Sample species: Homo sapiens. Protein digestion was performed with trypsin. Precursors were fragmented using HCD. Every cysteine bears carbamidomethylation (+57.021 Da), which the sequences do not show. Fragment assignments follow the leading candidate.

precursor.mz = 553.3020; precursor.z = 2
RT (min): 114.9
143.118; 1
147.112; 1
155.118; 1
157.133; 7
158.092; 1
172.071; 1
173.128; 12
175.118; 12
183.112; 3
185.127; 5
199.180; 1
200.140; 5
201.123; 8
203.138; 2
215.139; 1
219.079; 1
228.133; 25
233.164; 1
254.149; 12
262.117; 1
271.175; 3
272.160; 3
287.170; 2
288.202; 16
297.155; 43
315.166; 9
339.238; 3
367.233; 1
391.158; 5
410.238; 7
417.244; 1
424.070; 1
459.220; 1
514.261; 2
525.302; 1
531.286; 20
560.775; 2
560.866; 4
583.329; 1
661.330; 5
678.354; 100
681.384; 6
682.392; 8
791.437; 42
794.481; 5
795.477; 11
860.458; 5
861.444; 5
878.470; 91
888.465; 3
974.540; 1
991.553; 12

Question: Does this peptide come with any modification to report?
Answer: Yep: carbamylation on the N-terminus.

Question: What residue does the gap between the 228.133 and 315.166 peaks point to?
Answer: The gap is 87.033, which matches serine (S), residue mass 87.032.

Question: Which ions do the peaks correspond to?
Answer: y1-NH3 158.092, int LS-CO 173.128, y1 175.118, int LS-H2O 183.112, a2 200.140, int LS 201.123, b2 228.133, int FN 262.117, y2-NH3 271.175, a3 287.170, y2 288.202, b3-H2O 297.155, b3 315.166, int FNE 391.158, b4-H2O 410.238, y3 417.244, y4-NH3 514.261, y4 531.286, y5-NH3 661.330, y5 678.354, y6 791.437, y7-H2O 860.458, y7-NH3 861.444, y7 878.470, y8 991.553

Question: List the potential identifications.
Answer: [Carbamyl]-ALSIFNELR
Conf.: 0.99

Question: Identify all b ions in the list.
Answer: b2 and b3.

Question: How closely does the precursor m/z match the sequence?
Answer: Since the calculated m/z is 553.3037, the error works out to -3.0 ppm.

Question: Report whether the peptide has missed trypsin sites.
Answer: No.

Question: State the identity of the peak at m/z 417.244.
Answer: The peak at m/z 417.244 belongs to y3, i.e. the last 3 residues (ELR), charge 1+.